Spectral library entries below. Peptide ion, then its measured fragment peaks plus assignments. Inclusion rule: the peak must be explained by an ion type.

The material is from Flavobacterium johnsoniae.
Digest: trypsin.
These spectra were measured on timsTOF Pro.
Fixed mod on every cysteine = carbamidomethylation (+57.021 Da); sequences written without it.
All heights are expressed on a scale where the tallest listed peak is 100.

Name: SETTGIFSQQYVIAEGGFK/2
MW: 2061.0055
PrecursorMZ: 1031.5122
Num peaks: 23
401.167 2 b4-H2O
408.226 5 y4
458.189 3 b5-H2O
476.198 6 b5
537.261 9 y5
571.271 9 b6-H2O
589.286 11 b6
608.305 8 y6
721.383 7 y7
736.351 5 b7
785.414 1 y14-NH3 2+
820.452 5 y8
822.438 2 y15 2+
933.431 1 b9-H2O
983.526 8 y9
987.987 1 y18 2+
1022.515 9 precursor-H2O 2+
1022.988 4 precursor-NH3 2+
1111.581 2 y10
1239.637 1 y11
1744.910 4 y16
1845.938 3 y17
2062.015 100 precursor
Estimated confidence: 0.99